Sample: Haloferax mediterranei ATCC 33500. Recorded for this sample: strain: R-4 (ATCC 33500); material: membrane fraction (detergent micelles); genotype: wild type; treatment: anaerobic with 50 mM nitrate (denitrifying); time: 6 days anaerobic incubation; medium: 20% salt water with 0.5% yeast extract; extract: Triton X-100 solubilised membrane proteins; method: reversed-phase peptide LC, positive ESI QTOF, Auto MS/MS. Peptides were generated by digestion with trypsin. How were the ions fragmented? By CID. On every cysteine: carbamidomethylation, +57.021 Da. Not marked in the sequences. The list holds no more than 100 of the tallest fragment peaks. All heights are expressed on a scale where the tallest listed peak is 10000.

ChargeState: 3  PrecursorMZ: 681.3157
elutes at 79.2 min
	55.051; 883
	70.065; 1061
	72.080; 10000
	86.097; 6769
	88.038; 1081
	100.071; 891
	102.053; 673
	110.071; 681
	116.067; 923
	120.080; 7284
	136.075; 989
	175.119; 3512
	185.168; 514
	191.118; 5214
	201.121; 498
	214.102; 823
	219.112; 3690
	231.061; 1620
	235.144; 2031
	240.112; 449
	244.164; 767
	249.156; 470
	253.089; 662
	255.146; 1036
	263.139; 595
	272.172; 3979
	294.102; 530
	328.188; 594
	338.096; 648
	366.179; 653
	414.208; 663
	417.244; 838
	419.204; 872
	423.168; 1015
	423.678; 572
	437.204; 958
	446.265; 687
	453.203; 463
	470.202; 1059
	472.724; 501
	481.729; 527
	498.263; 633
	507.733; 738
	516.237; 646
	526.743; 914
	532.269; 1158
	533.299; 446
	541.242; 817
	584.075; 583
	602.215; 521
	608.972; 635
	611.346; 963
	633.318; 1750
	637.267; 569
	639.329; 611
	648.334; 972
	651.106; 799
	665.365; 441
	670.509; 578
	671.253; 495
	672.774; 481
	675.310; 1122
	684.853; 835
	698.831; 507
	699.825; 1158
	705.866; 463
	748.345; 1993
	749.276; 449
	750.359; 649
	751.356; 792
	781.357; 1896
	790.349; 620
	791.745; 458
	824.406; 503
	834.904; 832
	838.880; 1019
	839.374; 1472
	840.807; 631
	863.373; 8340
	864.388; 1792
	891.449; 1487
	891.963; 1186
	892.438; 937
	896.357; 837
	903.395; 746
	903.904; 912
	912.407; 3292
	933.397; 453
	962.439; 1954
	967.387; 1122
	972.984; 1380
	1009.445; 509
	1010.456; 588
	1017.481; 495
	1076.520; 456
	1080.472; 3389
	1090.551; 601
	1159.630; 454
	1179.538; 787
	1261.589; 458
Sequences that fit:
  AFFDYHDALVDDTDLER, 0.99
Modifications: none; Theoretical neutral mass: 2040.9065 Da; Precursor mass error: +9.2 ppm; Neutral mass: 2040.925 Da
Identified fragments:
V immonium 72.080
L/I immonium 86.097
D immonium 88.038
E immonium 102.053
H immonium 110.071
F immonium 120.080
Y immonium 136.075
y(1) 175.119
a(2) 191.118
b(2) 219.112
internal DD 231.061
internal LVD 328.188
b(3) 366.179
y(3) 417.244
y(7)-NH3^2 423.678
y(8)-H2O^2 472.724
y(8)^2 481.729
y(4) 532.269
y(5) 633.318
parent-H2O^3 675.310
y(12)^2 699.825
y(6) 748.345
y(13)^2 781.357
y(14)^2 838.880
y(7) 863.373
b(7) 896.357
y(15)-H2O^2 903.395
y(15)-NH3^2 903.904
y(15)^2 912.407
y(8) 962.439
b(8) 967.387
b(9) 1080.472
b(10) 1179.538
y(11) 1261.589